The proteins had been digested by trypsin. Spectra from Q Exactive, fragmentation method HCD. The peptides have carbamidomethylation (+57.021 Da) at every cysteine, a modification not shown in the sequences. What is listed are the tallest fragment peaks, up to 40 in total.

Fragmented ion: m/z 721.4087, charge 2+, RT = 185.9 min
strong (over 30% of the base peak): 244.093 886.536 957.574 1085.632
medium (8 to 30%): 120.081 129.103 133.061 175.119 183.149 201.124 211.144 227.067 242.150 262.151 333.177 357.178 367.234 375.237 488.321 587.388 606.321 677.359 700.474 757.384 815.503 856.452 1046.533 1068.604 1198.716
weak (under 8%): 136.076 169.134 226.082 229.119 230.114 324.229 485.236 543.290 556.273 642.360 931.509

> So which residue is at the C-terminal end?
Arginine, R.

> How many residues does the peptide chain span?
Residue count: 13.

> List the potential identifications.
DQLQAADLVLLSR - confident, 99%

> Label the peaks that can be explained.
{"b2": 244.093, "y9": 957.574, "y8": 886.536, "y10": 1085.632, "int(LS)": 201.124, "b3": 357.178, "y7": 815.503, "y11": 1198.716, "int(QL)": 242.150, "y4": 488.321, "y1": 175.119, "y2": 262.151, "y6": 700.474, "b2-17": 227.067, "y3": 375.237, "y10-17": 1068.604, "y5": 587.388, "int(DL)": 229.119, "b5": 556.273, "b2-18": 226.082, "b4": 485.236}